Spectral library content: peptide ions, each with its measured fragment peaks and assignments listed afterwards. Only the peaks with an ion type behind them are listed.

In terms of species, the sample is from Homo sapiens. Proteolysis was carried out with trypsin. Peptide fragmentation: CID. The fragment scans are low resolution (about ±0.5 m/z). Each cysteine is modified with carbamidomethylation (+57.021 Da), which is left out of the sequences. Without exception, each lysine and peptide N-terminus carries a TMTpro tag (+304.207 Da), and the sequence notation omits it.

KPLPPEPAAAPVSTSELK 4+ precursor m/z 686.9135
451.3	100	y1
452.3	20	y1 isotope
474.3	23	b3^2+
564.4	81	y2
565.3	17	y2 isotope
635.8	11	b6^2+
755.4	15	b9^2+
780.5	10	y4
791.5	75	b10^2+
889.0	21	b12^2+
932.5	8	b13^2+
Match probability: 0.99

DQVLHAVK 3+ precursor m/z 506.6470
379.8	42	y4^2+
420.3	18	b1
433.3	14	y1-18
449.2	97	b5^2+
451.3	80	y1
452.3	12	y1 isotope
484.7	100	b6^2+
500.7	28	precursor-18^3+
520.3	10	a2
534.3	30	b7^2+
548.3	11	b2
549.8	15	y7^2+
550.4	96	y2
551.4	16	y2 isotope
621.4	89	y3
622.4	21	y3 isotope
647.4	29	b3
648.4	11	b3 isotope
758.5	13	y4
760.4	73	b4
761.5	18	b4 isotope
Match probability: 0.99

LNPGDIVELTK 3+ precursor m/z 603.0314
401.2	3	b5^2+
447.3	2	y5^2+
451.3	100	y1
452.3	23	y1 isotope
457.7	12	b6^2+
507.3	24	b7^2+
532.3	4	b2
552.3	46	y2
553.3	16	y2 isotope
571.8	30	b8^2+
597.3	18	precursor-18^3+
628.3	27	b9^2+
647.4	5	y3-18
665.4	14	y3
666.4	4	y3 isotope
679.3	81	b10^2+
776.5	6	y4-18
794.5	10	y4
795.5	5	y4 isotope
801.4	7	b5
802.5	4	b5 isotope
914.5	5	b6
915.5	3	b6 isotope
1013.6	3	b7
1014.5	3	b7 isotope
1142.7	2	b8
Match probability: 0.99

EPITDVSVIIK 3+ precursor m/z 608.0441
451.3	79	y1
452.3	13	y1 isotope
480.2	8	b6^2+
514.7	12	b7-18^2+
546.4	3	y2-18
564.3	100	y2
573.3	12	b8^2+
590.3	10	y8^2+
630.3	57	b9^2+
677.5	29	y3
678.5	13	y3 isotope
686.9	60	b10^2+
776.5	3	y4
959.5	2	b6
1028.6	5	b7-18
1029.5	3	b7-18 isotope
Match probability: 0.99